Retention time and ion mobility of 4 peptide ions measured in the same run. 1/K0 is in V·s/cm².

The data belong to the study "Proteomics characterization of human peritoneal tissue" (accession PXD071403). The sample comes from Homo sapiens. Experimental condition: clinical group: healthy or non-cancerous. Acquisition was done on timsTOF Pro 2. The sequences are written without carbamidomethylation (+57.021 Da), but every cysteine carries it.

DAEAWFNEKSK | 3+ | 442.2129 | 16.8 min | 0.741
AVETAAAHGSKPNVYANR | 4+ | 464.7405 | 6.6 min | 0.803
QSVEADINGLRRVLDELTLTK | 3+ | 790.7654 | 39.3 min | 0.945
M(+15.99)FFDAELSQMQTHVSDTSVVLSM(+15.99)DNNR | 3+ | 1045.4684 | 32.1 min | 1.026